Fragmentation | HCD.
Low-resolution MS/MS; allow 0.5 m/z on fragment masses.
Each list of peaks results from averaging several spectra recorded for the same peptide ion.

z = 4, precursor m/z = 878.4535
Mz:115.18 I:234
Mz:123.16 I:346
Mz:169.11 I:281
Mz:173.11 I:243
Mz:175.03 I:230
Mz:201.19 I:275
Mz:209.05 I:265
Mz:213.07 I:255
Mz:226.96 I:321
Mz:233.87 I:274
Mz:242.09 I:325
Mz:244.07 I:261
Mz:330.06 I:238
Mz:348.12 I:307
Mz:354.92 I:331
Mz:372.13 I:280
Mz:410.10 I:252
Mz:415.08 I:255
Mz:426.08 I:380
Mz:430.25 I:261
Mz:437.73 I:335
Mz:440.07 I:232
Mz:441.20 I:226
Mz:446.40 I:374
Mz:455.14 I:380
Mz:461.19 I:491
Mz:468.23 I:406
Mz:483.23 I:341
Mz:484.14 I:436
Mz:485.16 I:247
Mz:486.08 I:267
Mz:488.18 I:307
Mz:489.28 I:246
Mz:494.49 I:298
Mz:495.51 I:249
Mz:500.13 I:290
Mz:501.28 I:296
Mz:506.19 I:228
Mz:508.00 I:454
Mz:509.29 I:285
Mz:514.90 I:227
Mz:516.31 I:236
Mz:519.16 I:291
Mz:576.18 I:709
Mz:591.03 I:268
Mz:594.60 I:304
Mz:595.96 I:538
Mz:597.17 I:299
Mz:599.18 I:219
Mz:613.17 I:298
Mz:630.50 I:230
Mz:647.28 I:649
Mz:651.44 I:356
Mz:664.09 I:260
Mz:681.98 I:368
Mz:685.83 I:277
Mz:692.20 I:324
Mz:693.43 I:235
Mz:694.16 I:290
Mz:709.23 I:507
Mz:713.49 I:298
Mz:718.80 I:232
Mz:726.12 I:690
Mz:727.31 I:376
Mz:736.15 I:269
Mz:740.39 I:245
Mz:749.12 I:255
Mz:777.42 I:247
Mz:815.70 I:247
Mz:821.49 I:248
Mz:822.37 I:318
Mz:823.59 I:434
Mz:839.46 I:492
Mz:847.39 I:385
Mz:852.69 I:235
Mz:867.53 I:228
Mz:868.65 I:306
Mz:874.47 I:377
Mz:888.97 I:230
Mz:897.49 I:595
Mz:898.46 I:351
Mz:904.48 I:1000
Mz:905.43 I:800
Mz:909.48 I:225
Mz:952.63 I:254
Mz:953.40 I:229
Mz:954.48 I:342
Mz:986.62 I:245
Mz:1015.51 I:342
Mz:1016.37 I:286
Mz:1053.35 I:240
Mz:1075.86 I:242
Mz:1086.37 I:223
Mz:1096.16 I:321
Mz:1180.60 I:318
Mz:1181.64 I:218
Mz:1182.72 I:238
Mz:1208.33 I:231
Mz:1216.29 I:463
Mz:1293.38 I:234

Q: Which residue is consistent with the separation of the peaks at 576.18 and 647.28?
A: The gap amounts to 71.10; the matching residue is alanine (A) at residue mass 71.04.

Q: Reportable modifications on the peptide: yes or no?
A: The answer is no.

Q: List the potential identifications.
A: QNEQLLILQAGLDNLKDENESLQGSLADLNSK
Confidence in the match: 99%
Also possible: nothing close

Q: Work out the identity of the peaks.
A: 904.48 = y9+ | 576.18 = y5+ | 647.28 = y6+ | 839.46 = b7+ | 461.19 = y4+ | 1216.29 = y23++ | 847.39 = y8+ | 954.48 = b17++ | 1180.60 = y22++ | 348.12 = y3+ | 613.17 = b5+ | 500.13 = b4+ | 372.13 = b3+ | 952.63 = b8+ | 821.49 = b7-H2O+ | 1075.86 = b19++ | 330.06 = y3-H2O+

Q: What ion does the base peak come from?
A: At m/z 904.48: y9+, corresponding to the last 9 residues (GSLADLNSK), charge 1+.

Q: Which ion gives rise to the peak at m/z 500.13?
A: The peak at m/z 500.13 comes from b4+, that is, the first 4 residues (QNEQ), charge 1+.

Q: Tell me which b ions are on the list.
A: b3, b4, b5, b7, b8, b17 and b19.

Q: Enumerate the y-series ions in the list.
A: y3, y4, y5, y6, y8, y9, y22 and y23.